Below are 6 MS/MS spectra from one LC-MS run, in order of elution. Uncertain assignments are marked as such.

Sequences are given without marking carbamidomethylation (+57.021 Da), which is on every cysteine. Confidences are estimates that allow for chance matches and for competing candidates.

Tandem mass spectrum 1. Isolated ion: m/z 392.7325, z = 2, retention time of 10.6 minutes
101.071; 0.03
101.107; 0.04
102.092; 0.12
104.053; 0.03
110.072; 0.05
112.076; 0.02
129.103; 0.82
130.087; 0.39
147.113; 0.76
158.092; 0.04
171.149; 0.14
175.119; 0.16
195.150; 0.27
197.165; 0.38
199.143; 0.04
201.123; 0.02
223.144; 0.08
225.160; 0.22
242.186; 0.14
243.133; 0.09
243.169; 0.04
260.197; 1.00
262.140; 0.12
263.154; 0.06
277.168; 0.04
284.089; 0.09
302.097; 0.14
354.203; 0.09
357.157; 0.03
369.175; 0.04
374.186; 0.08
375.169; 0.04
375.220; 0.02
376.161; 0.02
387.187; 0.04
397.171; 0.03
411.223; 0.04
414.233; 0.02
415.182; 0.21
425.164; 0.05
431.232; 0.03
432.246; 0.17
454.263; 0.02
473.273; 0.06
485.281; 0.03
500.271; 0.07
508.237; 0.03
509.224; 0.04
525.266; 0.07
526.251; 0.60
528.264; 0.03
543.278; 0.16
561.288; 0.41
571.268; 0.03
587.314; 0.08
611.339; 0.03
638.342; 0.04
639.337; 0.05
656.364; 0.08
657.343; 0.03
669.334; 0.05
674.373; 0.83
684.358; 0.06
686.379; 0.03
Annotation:
a1	101.107
y1-H2O	129.103
y1-NH3	130.087
y1	147.113
b2-NH3	225.160
b2	242.186
y2-NH3	243.169
y2	260.197
int. E[Dehydrated]GD	284.089
y3	375.220
int. LE[Dehydrated]GD	397.171
y4-H2O	414.233
y4	432.246
b5-NH3	508.237
b5	525.266
y5-NH3	526.251
y5	543.278
y6-NH3	639.337
y6	656.364
ID: KLE[Dehydrated]GDLK
Chance of being right: 0.20
Runners-up: KLE[Dehydrated]GDIK, 0.20; KIE[Dehydrated]GDLK, 0.20; KLEGD[Dehydrated]LK, 0.05
Precursor neutral mass: 783.450 Da

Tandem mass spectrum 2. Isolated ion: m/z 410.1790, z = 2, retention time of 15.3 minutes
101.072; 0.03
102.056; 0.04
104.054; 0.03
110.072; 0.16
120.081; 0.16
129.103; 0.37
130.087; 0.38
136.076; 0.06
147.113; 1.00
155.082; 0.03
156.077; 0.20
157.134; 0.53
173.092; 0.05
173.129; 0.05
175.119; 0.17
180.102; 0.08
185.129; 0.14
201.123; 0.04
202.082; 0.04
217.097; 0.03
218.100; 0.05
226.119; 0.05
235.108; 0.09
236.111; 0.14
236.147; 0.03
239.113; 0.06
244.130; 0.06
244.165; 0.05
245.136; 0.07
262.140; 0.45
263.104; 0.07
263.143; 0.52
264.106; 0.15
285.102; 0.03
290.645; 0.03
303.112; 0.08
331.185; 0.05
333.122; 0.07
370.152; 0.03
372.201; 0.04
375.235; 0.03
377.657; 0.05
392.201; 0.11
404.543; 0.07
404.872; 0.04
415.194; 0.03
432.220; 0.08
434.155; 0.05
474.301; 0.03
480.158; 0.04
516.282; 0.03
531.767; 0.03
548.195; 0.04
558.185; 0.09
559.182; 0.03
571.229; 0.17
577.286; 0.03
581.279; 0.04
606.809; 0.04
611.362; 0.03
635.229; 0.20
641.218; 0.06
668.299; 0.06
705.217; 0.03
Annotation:
immonium M	104.054
immonium H	110.072
y1	156.077
a2	157.134
b2	185.129
y2-CH4SO	239.113
a3	244.165
y2-H2O	285.102
y2	303.112
int. SNM	333.122
y3-CH4SO	370.152
y3	434.155
int. SNMM[Oxidation]	480.158
y4	548.195
y5-CH4SO	571.229
y5	635.229
ID: ALSNMM[Oxidation]H
Chance of being right: 0.85
Runners-up: none found
Elemental formula: C32H54N10O11S2 | Matched intensity: 26% | Bonds covered: 5 of 6 | Precursor neutral mass: 818.343 Da | Residues whose order the peaks leave open: A1-L2

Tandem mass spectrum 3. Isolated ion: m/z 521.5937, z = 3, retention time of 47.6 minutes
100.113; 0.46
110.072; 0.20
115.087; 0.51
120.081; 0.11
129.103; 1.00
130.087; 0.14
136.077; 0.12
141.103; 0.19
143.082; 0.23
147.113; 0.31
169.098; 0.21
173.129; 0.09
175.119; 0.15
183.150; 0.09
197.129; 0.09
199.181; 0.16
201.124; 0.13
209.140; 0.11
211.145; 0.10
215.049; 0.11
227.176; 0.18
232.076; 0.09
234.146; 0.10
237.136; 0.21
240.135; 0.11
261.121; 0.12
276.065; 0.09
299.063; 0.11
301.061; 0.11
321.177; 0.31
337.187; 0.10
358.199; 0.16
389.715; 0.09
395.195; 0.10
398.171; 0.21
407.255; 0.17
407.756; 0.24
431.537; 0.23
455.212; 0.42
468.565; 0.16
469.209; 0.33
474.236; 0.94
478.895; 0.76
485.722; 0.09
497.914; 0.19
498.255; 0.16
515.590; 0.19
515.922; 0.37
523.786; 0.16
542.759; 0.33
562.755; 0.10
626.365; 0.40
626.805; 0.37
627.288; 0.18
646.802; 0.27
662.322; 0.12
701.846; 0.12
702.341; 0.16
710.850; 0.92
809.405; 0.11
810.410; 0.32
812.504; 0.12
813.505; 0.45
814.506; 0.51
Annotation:
a2	115.087
y1-H2O	129.103
y1-NH3	130.087
b2	143.082
y1	147.113
b3	240.135
int. APAP	337.187
y13+++	474.236
y8-NH3++	485.722
y14+++	497.914
prec-H2O+++	515.590
prec-NH3+++	515.922
y9++	542.759
y5	626.365
y11++	626.805
y12++	662.322
y13-H2O++	701.846
y13-NH3++	702.341
y13++	710.850
ID: AAPAPAPPPEPERPK plus a calcium ion in place of two protons (+37.947 Da), site not determined
Chance of being right: 0.40
Runners-up: none found
Precursor neutral mass: 1561.759 Da

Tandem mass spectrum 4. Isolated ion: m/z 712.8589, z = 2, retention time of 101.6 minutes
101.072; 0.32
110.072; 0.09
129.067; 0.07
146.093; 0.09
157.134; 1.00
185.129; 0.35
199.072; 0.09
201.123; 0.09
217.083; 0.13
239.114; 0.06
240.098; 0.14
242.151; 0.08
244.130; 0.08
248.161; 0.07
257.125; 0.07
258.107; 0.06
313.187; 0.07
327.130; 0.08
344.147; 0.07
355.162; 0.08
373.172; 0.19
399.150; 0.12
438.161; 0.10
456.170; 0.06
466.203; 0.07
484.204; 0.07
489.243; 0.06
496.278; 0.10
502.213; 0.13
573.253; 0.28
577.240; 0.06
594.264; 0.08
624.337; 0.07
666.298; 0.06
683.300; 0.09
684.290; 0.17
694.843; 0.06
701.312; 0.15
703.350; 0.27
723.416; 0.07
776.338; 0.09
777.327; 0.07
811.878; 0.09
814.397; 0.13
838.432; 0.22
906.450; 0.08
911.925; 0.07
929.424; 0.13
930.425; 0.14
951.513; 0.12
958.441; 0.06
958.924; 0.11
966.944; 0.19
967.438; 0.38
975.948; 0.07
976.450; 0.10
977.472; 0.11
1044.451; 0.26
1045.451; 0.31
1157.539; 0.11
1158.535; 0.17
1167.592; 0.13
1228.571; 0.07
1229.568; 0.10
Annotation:
a1	101.072
b2-H2O	239.114
b2-NH3	240.098
y2	248.161
b2	257.125
b3-NH3	327.130
b4-NH3	456.170
y4	496.278
y5	624.337
b6-H2O	683.300
b6-NH3	684.290
b6	701.312
prec-H2O++	703.350
y7	838.432
y8	951.513
y10	1167.592
ID: QQSEIDVQTFTK isolated at M+1
Chance of being right: 0.99
Runners-up: none found
Elemental formula: C61H98N16O23 | Matched intensity: 25% | Bonds covered: 7 of 11 | Precursor neutral mass: 1423.703 Da (M+1 peak) | Residues whose order the peaks leave open: S3-E4, T9-F10, T11-K12

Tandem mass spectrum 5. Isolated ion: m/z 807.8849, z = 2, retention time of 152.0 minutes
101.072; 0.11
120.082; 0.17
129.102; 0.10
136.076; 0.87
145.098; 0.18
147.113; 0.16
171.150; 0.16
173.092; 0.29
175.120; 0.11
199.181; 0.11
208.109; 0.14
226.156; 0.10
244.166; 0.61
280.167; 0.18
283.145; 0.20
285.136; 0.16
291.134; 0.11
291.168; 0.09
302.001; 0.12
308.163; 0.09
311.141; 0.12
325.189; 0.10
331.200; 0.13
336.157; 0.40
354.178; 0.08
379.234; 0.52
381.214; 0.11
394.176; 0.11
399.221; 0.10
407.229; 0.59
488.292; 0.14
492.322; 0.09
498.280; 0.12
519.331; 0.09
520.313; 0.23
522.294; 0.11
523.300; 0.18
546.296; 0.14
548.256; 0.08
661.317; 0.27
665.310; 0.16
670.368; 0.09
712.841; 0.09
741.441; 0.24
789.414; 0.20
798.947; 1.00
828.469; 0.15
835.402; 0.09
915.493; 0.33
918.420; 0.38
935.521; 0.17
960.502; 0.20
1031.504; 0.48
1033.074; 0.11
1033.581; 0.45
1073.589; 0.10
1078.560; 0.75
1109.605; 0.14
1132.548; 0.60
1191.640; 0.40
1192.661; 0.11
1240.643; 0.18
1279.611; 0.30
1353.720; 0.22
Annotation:
immonium F	120.082
y1-H2O	129.102
immonium Y	136.076
a2	145.098
y1	147.113
b2	173.092
y3	291.168
a3	308.163
b3	336.157
y7	665.310
y14-H2O++	712.841
y10	918.420
y11	1031.504
y12	1132.548
y13	1279.611
ID: TAYFTIN[Ammonia-loss]GVSTADSGK
Chance of being right: 0.70
Runners-up: none found
Precursor neutral mass: 1613.755 Da

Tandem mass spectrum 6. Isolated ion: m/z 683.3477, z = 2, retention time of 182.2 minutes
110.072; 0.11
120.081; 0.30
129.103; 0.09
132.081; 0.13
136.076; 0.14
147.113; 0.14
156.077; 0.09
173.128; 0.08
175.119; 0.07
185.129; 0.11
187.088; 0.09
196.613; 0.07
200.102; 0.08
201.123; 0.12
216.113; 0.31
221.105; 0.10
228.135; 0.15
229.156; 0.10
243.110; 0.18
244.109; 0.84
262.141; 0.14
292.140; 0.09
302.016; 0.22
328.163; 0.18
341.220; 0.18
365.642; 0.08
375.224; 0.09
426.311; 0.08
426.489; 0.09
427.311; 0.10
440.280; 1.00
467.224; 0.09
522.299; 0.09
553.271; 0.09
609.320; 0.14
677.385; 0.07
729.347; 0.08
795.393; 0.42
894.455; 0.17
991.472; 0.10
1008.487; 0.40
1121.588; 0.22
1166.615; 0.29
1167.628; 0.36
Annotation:
immonium F	120.081
y1-H2O	129.103
y1	147.113
a2	216.113
int. LN	228.135
b2	244.109
y2	262.141
y3	375.224
y4	522.299
b5-NH3	553.271
y5	609.320
y7	795.393
y8	894.455
y9-NH3	991.472
y9	1008.487
y10	1121.588
ID: GWLNVGESFLDK isolated at M+1
Chance of being right: 0.99
Runners-up: none found
Elemental formula: C63H93N15O19 | Matched intensity: 46% | Bonds covered: 9 of 11 | Precursor neutral mass: 1364.681 Da (M+1 peak) | Residues whose order the peaks leave open: G1-W2, G6-E7

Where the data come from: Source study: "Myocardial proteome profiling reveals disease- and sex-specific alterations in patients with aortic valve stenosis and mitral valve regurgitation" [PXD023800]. Sample origin: Homo sapiens. Left ventricular myocardial biopsies from patients with aortic valve stenosis, mitral valve regurgitation and healthy donor hearts were profiled by label-free proteomics to find disease- and sex-specific protein changes. Individual samples were measured on an Orbitrap Fusion, and a pooled reference peptide mix from all groups was measured on a Q Exactive HF-X. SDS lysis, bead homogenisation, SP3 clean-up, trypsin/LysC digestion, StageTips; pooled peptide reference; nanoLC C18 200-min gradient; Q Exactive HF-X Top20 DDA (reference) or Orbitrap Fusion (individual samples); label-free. Conditions of this sample: run type: pooled QC; method: Q Exactive HF-X, label-free data-dependent acquisition, unfractionated. Protease: trypsin. The method of fragmentation was HCD.